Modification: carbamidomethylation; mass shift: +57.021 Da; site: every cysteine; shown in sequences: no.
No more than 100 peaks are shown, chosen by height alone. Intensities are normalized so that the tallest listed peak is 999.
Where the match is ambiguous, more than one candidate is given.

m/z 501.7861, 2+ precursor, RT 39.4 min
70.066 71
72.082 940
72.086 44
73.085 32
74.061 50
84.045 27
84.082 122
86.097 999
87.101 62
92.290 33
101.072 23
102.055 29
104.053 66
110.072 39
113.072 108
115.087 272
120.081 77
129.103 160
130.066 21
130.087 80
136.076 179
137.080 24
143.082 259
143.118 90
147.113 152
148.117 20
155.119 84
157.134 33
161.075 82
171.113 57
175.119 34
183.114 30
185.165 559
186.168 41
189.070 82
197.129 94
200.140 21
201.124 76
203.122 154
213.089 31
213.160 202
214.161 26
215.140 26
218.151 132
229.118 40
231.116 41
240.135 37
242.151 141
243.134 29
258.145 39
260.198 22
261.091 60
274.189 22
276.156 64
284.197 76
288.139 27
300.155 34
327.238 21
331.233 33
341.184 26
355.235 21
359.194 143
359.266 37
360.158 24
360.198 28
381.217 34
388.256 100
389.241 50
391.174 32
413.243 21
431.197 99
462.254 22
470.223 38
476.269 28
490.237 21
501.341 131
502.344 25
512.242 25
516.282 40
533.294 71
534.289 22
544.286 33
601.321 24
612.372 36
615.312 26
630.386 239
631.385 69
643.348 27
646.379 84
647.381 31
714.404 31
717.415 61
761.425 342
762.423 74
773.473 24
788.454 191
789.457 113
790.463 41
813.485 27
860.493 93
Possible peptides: {"AAVMELGIAK": "99%"}
Modifications: none
Formula: C44H79N11O13S
Monoisotopic mass: 1001.5580 Da
Share of listed intensity explained: 59%
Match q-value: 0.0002
Protein match: Isoleucine--tRNA ligase, cytoplasmic (FUG_LOCUS296878, A0A2H3H1S6)
Protein positions: 100-109
Neutral mass: 1001.558 Da
Annotation: V immonium = 72.082; V immonium iso1 = 73.085; E-H2O immonium = 84.045; K-NH3 immonium = 84.082; L/I immonium = 86.097; L/I immonium iso1 = 87.101; E immonium = 102.055; M immonium = 104.053; a2 = 115.087; y1-H2O = 129.103; y1-NH3 = 130.087; b2 = 143.082; internal-AV-CO = 143.118; y1 = 147.113; y1 iso1 = 148.117; internal-AV = 171.113; y2-H2O = 200.140; y2-NH3 = 201.124; internal-VM-CO = 203.122; internal-EL-CO = 215.140; y2 = 218.151; internal-VM = 231.116; b3 = 242.151; internal-EL = 243.134; internal-ME = 261.091; internal-LGI = 284.197; internal-ELG = 300.155; y3 = 331.233; internal-LGIA = 355.235; internal-VME = 360.158; y7(2+) = 381.217; y4 = 388.256; internal-ELGI = 413.243; internal-AVME = 431.197; y6-H2O = 612.372; y6 = 630.386; y6 iso1 = 631.385; y7 = 761.425; y7 iso1 = 762.423; y8 = 860.493

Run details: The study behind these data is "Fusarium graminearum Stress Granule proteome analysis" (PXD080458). This one is from Fusarium graminearum. Sample details: extract: stress granule-enriched fraction. For digestion, trypsin was used. The mass spectrometer was Q Exactive.